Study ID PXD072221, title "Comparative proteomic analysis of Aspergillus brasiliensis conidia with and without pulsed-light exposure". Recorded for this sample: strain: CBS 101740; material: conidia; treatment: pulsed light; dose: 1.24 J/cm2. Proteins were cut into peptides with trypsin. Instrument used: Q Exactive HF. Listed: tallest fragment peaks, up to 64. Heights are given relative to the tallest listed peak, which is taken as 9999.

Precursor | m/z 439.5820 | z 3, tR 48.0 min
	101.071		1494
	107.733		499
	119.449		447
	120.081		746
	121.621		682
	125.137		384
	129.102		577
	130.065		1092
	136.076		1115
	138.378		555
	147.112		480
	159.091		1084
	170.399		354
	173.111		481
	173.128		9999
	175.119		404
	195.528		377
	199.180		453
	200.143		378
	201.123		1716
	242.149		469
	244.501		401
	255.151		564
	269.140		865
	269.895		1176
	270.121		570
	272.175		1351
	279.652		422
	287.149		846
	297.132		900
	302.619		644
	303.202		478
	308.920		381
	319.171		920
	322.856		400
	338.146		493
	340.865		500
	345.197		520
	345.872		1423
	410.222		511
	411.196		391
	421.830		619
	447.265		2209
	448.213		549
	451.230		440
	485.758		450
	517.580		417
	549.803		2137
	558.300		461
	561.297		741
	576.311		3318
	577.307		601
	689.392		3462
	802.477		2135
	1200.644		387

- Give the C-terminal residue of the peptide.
  The residue is lysine (K).

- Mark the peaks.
  y1 +K 147.112 | y4 +SGR 447.265 | y5 +E 576.311 | y6 +L 689.392 | y6(2+) 345.197 | y7 +L 802.477 | b2 +SL 201.123 | y1-18 129.102 | y5-18 558.300 | y5-18(2+) 279.652 | y9-18(2+) 549.803 | b10-17(2+) 577.307 | a2 173.128 | int LQ 242.149 | immonium Q 101.071 | immonium W 159.091

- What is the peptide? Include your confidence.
  SLQWLLESGRK (99%)

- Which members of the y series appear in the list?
  y1, y4, y5, y6 and y7.

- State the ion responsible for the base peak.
  Peak m/z 173.128 -> a2: the first 2 residues (SL), charge 1+, minus CO.

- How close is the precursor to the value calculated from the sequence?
  m/z calculated: 439.5822. Resulting error: -0.5 ppm.

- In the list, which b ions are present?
  b2.